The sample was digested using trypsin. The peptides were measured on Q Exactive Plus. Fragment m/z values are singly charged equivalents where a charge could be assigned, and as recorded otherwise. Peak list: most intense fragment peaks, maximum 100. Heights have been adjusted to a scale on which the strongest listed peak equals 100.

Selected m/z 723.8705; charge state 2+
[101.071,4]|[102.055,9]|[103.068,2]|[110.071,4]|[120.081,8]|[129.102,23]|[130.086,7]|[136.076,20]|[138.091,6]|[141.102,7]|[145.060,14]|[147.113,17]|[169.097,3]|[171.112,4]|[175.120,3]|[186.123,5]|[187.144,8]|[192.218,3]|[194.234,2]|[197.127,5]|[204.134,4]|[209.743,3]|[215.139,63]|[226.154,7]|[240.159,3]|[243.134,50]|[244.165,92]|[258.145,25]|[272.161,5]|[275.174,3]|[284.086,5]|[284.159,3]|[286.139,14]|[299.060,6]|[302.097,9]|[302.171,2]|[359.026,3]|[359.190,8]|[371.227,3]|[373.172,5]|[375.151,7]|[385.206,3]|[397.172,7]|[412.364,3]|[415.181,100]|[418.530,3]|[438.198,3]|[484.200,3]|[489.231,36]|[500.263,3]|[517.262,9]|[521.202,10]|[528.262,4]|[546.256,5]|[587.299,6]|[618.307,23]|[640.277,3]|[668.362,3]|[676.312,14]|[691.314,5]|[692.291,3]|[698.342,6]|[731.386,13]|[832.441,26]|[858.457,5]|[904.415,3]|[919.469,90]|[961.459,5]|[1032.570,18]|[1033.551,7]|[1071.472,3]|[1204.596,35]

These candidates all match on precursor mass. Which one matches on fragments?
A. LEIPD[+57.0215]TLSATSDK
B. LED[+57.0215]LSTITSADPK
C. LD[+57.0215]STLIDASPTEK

Choice B, LED[+57.0215]LSTITSADPK.

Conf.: 90%
Peak labels:
b3	415.18
y2	244.17
y9	919.47
a2	215.14
b2	243.13
y11	1204.60
y8	832.44
internal D[+57.0215]L-CO	258.15
y1-H2O	129.10
y6	618.31
y10	1032.57
y1	147.11
internal D[+57.0215]L	286.14
y7	731.39
y5	517.26
internal ED[+57.0215]	302.10
immonium E	102.06
y3	359.19
b3-H2O	397.17
internal TSAD	375.15
y1-NH3	130.09
y2-H2O	226.15
b6-H2O	698.34
internal D[+57.0215]LS	373.17
internal ED[+57.0215]-H2O	284.09
b4	528.26
internal LST-H2O	284.16
internal LST	302.17